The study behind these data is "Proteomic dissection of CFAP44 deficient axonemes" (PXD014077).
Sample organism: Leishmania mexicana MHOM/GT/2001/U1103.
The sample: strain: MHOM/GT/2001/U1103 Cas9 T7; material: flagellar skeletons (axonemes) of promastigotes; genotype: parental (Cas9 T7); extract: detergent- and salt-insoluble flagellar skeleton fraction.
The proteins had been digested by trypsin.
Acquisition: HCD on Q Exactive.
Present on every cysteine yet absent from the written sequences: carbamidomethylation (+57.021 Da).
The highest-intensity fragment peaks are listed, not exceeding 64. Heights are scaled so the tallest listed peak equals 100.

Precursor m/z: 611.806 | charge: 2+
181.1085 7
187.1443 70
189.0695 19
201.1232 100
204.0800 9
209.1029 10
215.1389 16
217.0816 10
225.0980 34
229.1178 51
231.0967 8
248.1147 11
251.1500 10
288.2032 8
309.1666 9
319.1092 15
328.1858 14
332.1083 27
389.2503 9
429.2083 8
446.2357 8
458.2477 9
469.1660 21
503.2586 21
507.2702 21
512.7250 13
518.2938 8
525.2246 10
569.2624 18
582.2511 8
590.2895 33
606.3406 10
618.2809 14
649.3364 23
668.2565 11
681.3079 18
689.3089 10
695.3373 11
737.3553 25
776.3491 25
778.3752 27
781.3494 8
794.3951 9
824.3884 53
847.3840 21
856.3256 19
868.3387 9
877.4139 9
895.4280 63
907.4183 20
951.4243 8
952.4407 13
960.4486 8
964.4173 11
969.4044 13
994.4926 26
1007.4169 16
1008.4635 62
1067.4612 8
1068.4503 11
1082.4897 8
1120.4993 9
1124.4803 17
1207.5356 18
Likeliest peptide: DIVASFSGPSSR - almost certain
Modifications: none
Calculated monoisotopic mass: 1221.5990 Da
From protein: Nuclear pore complex protein (NUP155) (LMXM_36_6890, E9AUC5)
Species: Leishmania mexicana
Observed mass: 1221.597 Da
Interpreted peaks:
201.1232 a2
229.1178 b2
328.1858 b3
429.2083 y4-NH3
446.2357 y4
503.2586 y5
590.2895 y6
737.3553 y7
824.3884 y8
877.4139 y9-H2O
895.4280 y9
994.4926 y10